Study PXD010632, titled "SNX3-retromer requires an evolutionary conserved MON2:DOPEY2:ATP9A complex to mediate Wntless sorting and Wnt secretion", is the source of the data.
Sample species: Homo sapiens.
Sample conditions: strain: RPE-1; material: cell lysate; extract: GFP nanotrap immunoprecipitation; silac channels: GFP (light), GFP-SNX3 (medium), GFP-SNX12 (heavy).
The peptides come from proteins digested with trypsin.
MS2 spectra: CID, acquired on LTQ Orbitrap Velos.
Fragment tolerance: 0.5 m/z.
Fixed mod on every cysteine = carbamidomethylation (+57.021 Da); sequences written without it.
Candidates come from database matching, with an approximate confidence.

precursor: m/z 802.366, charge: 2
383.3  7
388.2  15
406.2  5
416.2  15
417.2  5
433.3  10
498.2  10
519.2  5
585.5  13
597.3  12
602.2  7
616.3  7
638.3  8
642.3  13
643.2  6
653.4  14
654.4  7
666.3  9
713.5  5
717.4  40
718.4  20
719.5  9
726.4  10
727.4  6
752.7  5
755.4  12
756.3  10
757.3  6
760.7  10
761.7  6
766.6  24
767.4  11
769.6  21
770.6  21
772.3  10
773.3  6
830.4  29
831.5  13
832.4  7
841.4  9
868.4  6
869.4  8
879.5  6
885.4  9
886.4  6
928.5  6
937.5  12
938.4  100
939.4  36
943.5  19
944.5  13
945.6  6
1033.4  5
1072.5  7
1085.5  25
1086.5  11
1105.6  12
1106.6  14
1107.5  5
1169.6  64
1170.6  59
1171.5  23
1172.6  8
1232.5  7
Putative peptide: LEEM[+15.9949]FPDEVDTPR[+10.0083]
Conf.: almost certain
Calculated mass: 1602.7111 Da
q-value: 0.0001
From protein: Pre-rRNA-processing protein TSR1 homolog (TSR1, Q2NL82)
Order taken from the database: L1-E3, T11-R13
Peak assignments: 938.4 y(8) | 939.4 y(8) iso1 | 1085.5 y(9) | 1106.6 b(9) | 597.3 y(5) | 1086.5 y(9) iso1 | 498.2 y(4) | 726.4 y(6) | 841.4 y(7) | 666.3 b(5) | 638.3 a(5) | 1232.5 y(10) | 383.3 y(3) | 727.4 y(6) iso1 | 1107.5 b(9) iso1 | 519.2 b(4)